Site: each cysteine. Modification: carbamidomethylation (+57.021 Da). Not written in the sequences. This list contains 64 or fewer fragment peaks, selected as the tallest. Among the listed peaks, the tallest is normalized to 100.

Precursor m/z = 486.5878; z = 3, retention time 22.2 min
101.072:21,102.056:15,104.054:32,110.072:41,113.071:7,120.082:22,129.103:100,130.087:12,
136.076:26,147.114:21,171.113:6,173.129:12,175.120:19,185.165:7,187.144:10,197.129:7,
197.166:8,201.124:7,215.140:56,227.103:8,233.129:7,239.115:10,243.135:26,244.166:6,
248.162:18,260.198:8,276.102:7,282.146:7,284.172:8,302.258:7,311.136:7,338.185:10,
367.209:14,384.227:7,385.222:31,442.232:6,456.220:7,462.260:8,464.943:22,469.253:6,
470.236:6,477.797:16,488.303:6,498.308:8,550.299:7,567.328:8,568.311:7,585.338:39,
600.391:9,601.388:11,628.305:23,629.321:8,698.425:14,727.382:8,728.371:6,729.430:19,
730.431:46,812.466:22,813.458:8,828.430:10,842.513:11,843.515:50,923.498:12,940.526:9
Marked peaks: 147.114 [y1] | 248.162 [y2] | 385.222 [y3] | 498.308 [y4] | 585.338 [y5] | 698.425 [y6] | 812.466 [y7] | 940.526 [y8] | 243.135 [b2] | 129.103 [y1-H2O] | 130.087 [y1-NH3] | 367.209 [y3-H2O] | 567.328 [y5-H2O] | 568.311 [y5-NH3] | 923.498 [y8-NH3] | 215.140 [a2] | 276.102 [SGM internal] | 338.185 [SIH internal] | 101.072 [Q immonium] | 102.056 [E immonium] | 104.054 [M immonium] | 110.072 [H immonium]
Hits:
1) LESGMQNLSIHTK | high
Chemical formula: C61H104N18O21S; Explained intensity: 51%; Cleavages seen: 9 of 12; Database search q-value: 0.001; From protein: Keratin, type II cytoskeletal 8 (KRT8, F6WKL7); Protein positions: 408-420; Observed mass: 1456.742 Da
Apparently also in the isolation window: GTKPPSPYATLTVGDATHK/4 at m/z 486.01, with 284.172 [y2] | 384.227 [b4] | 628.305 [y6] | 727.382 [y7] | 828.430 [b8]

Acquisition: The biological material was derived from Equus caballus. Peptides were generated by digestion with trypsin. Instrument: Q Exactive HF, HCD.